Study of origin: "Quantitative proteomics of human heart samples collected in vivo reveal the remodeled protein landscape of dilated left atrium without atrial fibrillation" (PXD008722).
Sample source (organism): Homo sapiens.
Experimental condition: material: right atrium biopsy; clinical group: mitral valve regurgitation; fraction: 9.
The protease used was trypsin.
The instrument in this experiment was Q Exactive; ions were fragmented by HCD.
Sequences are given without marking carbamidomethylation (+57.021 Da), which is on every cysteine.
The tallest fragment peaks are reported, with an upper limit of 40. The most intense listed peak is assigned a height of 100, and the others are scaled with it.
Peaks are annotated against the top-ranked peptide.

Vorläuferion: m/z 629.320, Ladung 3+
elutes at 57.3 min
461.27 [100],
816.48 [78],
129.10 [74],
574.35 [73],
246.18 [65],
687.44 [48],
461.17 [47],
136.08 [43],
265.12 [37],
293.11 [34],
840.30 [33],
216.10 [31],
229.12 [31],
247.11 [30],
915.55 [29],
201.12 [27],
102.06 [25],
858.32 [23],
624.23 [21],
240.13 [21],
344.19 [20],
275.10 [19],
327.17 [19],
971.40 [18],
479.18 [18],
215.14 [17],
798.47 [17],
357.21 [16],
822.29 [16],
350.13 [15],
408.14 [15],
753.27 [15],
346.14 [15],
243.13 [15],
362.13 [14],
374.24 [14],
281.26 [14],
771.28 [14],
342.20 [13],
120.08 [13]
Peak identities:
a1 102.06
immonium Y 136.08
int. SL 201.12
int. EI-CO 215.14
int. SQ 216.10
int. VE 229.12
int. EI 243.13
y2 246.18
a2 265.12
b2-H2O 275.10
b2 293.11
int. LVE 342.20
int. SQK 344.19
b3-H2O 346.14
int. YAD 350.13
y3-NH3 357.21
y3 374.24
int. DYE 408.14
b4-H2O 461.17
y4 461.27
b4 479.18
y5 574.35
b5-H2O 624.23
y6 687.44
b6-H2O 753.27
b6 771.28
y7-H2O 798.47
y7 816.48
b7-H2O 840.30
b7 858.32
y8 915.55
b8 971.40
Candidates, best first:
#1 EYADYESLVEIISQKV, almost certain, 99%
Mods: none
Molecular formula: C85H132N18O30
Calculated monoisotopic mass: 1884.9357 Da
Intensity explained: 83%
Bonds covered: 11 of 15
Protein: Peptide chain release factor 1-like, mitochondrial (MTRF1L, Q9UGC7)